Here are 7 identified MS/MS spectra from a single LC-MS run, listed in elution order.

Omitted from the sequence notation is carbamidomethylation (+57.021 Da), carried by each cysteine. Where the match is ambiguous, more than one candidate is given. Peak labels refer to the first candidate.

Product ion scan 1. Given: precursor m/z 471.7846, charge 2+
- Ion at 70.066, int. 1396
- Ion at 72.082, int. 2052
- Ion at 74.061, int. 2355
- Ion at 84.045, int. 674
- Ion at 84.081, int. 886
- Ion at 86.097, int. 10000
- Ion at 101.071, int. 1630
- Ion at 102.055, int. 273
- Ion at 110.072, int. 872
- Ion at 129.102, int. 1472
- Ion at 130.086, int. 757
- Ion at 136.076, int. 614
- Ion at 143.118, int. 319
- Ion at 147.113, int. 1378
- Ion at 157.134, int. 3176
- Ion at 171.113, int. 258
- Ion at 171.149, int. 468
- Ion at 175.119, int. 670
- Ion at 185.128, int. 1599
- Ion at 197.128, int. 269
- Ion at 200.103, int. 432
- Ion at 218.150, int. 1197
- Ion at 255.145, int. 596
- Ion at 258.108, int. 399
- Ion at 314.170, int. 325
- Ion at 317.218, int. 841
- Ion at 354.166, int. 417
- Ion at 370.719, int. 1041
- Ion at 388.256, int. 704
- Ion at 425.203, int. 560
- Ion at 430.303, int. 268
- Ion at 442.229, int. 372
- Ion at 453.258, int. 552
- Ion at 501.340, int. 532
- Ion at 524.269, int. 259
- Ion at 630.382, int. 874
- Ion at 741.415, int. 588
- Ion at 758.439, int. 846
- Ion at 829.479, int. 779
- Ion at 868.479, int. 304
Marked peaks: 72.082 (imm(V)) | 84.045 (imm(E-18)) | 84.081 (imm(K-17)) | 86.097 (imm(L/I)) | 101.071 (imm(Q)) | 102.055 (imm(E)) | 129.102 (y1-18) | 130.086 (y1-17) | 143.118 (int AV-28) | 147.113 (y1) | 157.134 (a2) | 171.113 (int AV) | 185.128 (b2) | 200.103 (int AQ) | 218.150 (y2) | 258.108 (int QE) | 314.170 (int ELA) | 317.218 (y3) | 370.719 (y7-18^2+) | 388.256 (y4) | 425.203 (b4-17) | 442.229 (b4) | 501.340 (y5) | 630.382 (y6) | 741.415 (y7-17) | 758.439 (y7) | 829.479 (y8)
Rank 1: LAQELAVAK
Reliability: firm
Cleavages seen: 8 of 8

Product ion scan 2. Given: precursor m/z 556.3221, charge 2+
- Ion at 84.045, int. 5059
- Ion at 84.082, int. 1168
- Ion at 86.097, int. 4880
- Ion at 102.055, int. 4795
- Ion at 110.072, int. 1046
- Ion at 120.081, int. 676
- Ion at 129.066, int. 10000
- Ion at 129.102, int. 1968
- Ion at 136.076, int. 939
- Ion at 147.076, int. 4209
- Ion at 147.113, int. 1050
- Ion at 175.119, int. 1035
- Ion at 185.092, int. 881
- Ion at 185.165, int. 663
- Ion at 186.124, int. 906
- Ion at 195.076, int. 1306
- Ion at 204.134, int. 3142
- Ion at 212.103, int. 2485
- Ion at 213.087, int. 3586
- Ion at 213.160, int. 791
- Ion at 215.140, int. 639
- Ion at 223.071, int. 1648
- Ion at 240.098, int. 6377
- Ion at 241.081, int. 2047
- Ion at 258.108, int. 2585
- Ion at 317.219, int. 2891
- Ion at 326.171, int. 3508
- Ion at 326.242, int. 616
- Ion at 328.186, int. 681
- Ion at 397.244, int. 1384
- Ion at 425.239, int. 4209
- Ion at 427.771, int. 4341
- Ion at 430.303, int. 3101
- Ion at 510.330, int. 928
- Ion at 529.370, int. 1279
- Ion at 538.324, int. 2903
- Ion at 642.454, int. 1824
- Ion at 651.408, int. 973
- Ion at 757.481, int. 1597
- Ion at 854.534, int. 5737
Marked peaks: 84.045 (imm(E-18)) | 84.082 (imm(K-17)) | 86.097 (imm(L/I)) | 102.055 (a1) | 129.102 (y1-18) | 147.113 (y1) | 185.092 (int PD-28) | 185.165 (int LV-28) | 186.124 (y2-18) | 204.134 (y2) | 213.087 (int PD) | 213.160 (int LV) | 240.098 (b2-18) | 241.081 (b2-17) | 258.108 (b2) | 317.219 (y3) | 326.171 (int PDL) | 326.242 (int LVI) | 328.186 (int DLV) | 425.239 (int PDLV) | 427.771 (y8^2+) | 430.303 (y4) | 529.370 (y5) | 538.324 (int PDLVI) | 642.454 (y6) | 651.408 (int PDLVIL) | 757.481 (y7) | 854.534 (y8)
Rank 1: EQPDLVILGK
Reliability: firm
Cleavages seen: 8 of 9

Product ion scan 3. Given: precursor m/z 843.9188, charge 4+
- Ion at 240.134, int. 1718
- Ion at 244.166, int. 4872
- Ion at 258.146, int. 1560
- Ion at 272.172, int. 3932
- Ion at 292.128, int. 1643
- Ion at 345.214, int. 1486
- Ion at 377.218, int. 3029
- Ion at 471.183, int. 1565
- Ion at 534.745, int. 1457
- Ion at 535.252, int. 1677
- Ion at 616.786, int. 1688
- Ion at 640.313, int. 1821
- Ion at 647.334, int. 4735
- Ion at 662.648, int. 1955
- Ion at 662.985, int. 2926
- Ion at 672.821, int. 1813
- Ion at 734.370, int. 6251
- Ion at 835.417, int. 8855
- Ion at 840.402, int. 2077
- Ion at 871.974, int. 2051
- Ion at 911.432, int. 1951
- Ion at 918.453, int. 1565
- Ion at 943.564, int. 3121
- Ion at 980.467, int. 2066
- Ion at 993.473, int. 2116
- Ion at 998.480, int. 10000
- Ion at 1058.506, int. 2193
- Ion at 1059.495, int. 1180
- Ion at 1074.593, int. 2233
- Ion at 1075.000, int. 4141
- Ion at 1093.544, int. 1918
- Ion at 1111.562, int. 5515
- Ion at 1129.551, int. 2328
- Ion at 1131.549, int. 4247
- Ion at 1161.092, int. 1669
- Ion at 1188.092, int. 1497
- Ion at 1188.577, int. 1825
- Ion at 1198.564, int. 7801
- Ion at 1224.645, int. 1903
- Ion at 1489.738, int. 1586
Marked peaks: 240.134 (b3-18) | 244.166 (y2) | 258.146 (b3) | 292.128 (int SGF) | 345.214 (y3) | 647.334 (y7) | 662.648 (b20^3+) | 662.985 (b20^3+ iso1) | 734.370 (y8) | 835.417 (y9) | 918.453 (b9) | 980.467 (y10-18) | 993.473 (b20^2+) | 998.480 (y10) | 1075.000 (b21^2+) | 1093.544 (y11-18) | 1111.562 (y11) | 1131.549 (b22^2+) | 1188.092 (b23^2+) | 1224.645 (y12)
Rank 1: LSGFSSEPLPPHGAGDHDLAYILYTSGSTGTPK
Reliability: good
Cleavages seen: 11 of 32

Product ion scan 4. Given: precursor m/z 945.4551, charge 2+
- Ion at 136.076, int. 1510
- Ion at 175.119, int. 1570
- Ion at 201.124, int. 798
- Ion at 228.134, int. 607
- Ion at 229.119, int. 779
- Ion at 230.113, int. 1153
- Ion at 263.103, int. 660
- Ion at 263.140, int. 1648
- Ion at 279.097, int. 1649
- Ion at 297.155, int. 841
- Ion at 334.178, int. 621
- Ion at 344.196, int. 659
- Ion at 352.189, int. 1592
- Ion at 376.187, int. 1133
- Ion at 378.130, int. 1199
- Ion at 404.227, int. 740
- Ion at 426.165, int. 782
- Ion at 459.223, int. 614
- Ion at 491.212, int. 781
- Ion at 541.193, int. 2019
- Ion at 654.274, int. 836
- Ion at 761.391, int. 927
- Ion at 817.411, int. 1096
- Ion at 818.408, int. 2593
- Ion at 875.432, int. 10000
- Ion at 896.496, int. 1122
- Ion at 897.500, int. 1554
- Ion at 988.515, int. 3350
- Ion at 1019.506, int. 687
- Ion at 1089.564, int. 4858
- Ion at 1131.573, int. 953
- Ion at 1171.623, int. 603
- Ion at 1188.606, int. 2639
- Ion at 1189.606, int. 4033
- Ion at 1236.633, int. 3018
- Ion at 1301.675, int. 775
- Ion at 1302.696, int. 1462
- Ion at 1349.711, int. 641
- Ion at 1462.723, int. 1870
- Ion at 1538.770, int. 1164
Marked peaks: 136.076 (imm(Y)) | 175.119 (y1) | 201.124 (int DL-28) | 228.134 (int IGG) | 229.119 (int DL) | 230.113 (int AAS) | 263.103 (int DF) | 279.097 (b2) | 376.187 (int FDL) | 378.130 (int DFD) | 404.227 (y4) | 426.165 (b3) | 491.212 (int DFDL) | 541.193 (b4) | 654.274 (b5) | 761.391 (y9) | 818.408 (y10) | 875.432 (y11) | 988.515 (y12) | 1089.564 (y13) | 1236.633 (y14) | 1349.711 (y15)
Rank 1: YDFDLFTIGGGSGGVAASR
Reliability: firm
Cleavages seen: 11 of 18

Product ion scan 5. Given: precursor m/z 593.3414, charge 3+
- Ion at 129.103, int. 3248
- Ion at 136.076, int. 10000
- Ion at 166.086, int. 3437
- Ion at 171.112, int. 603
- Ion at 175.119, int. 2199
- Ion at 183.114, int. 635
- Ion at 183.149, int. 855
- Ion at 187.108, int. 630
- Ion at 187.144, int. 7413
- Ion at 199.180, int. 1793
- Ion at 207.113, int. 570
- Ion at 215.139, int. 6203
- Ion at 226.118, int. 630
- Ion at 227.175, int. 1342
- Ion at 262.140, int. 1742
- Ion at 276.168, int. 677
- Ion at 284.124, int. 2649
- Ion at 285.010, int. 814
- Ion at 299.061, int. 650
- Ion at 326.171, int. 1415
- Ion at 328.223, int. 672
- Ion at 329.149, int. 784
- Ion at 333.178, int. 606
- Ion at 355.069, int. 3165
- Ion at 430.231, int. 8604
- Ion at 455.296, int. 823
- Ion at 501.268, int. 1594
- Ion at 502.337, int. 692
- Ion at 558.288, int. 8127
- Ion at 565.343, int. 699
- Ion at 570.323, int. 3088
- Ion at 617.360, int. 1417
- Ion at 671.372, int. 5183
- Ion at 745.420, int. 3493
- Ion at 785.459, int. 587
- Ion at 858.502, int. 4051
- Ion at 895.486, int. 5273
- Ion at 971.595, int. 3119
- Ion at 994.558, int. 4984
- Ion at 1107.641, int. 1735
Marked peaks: 129.103 (y1-18) | 226.118 (b2-17) | 262.140 (y2) | 284.124 (int PAD) | 326.171 (int IDP) | 333.178 (y3) | 430.231 (y4) | 455.296 (b4) | 501.268 (y5) | 558.288 (y6) | 570.323 (b5) | 671.372 (y7) | 895.486 (b8) | 994.558 (b9) | 1107.641 (b10)
Rank 1: KNVIDPLDVILGAPADK
Reliability: firm
Cleavages seen: 10 of 16

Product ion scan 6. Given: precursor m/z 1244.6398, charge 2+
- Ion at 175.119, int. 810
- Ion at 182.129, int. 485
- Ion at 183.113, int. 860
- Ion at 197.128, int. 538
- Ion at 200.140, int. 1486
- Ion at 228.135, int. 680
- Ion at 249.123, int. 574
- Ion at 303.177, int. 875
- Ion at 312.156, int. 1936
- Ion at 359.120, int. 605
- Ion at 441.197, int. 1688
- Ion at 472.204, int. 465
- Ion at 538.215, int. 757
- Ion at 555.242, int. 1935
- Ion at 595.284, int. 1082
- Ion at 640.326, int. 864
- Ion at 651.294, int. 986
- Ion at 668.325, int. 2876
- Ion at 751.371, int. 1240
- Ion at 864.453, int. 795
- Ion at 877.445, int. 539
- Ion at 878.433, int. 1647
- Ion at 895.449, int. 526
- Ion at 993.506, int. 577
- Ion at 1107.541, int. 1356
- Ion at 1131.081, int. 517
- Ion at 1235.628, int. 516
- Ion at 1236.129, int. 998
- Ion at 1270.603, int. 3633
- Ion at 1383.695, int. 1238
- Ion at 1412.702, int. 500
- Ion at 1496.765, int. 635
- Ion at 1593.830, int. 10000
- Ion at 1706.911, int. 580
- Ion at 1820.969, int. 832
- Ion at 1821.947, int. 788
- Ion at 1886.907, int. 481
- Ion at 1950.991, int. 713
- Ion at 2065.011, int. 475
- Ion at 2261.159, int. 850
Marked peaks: 175.119 (y1) | 197.128 (int VP) | 200.140 (a2) | 228.135 (b2) | 303.177 (y3) | 312.156 (int PVD) | 359.120 (int DEN) | 441.197 (int PVDE) | 472.204 (int DENL) | 555.242 (int PVDEN) | 595.284 (y5) | 640.326 (a6) | 651.294 (b6-17) | 668.325 (b6) | 751.371 (y7) | 864.453 (y8) | 877.445 (b8-18) | 878.433 (b8-17) | 895.449 (b8) | 993.506 (y9) | 1107.541 (y10) | 1131.081 (y20^2+) | 1235.628 (precursor-18^2+) | 1236.129 (precursor-17^2+) | 1270.603 (y11) | 1383.695 (y12) | 1496.765 (y13) | 1593.830 (y14) | 1706.911 (y15) | 1820.969 (y16) | 2065.011 (y18) | 2261.159 (y20)
Rank 1: QVPVDENLPLIYNELGVYEGAR
Reliability: firm
Cleavages seen: 15 of 21

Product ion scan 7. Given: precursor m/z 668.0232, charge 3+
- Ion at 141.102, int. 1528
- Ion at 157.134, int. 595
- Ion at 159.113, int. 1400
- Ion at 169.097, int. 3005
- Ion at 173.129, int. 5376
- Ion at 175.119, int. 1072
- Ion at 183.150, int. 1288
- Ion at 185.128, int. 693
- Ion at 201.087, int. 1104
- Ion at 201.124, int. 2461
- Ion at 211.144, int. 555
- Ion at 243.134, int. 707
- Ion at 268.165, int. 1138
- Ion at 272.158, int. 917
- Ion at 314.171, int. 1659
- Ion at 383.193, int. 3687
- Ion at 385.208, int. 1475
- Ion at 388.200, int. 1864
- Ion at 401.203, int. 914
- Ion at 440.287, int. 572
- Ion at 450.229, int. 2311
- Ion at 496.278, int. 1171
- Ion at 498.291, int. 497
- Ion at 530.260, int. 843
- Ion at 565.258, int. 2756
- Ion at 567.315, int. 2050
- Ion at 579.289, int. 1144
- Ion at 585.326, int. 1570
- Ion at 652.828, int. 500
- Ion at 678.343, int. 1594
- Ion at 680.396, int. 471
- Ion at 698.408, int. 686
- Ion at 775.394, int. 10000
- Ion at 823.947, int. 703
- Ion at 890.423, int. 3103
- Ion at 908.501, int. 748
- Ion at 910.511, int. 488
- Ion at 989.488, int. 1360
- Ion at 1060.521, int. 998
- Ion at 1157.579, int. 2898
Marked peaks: 141.102 (int PA-28) | 157.134 (int IA-28) | 169.097 (int PA) | 173.129 (a2) | 175.119 (y1) | 183.150 (int PL-28) | 185.128 (int IA) | 201.087 (int AE) | 201.124 (b2) | 211.144 (int PL) | 243.134 (int EL) | 268.165 (int PAV) | 272.158 (b3) | 314.171 (int IAE) | 383.193 (b4-18) | 385.208 (int AELA) | 388.200 (y7^2+) | 401.203 (b4) | 450.229 (y4) | 496.278 (b5-18) | 565.258 (y5) | 567.315 (b6-18) | 579.289 (y11^2+) | 585.326 (b6) | 652.828 (y12^2+) | 678.343 (y6) | 680.396 (b7-18) | 698.408 (b7) | 775.394 (y7) | 890.423 (y8) | 989.488 (y9) | 1060.521 (y10) | 1157.579 (y11)
Rank 1: SIAELAIFPAVDPLDSTSR
Reliability: firm
Cleavages seen: 14 of 18

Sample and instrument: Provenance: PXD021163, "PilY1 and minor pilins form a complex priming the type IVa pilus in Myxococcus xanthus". Origin (species): Myxococcus xanthus DK 1622. Experimental condition: strain: DK1622 derivative. Enzyme: trypsin. What were the spectra measured on? Q Exactive.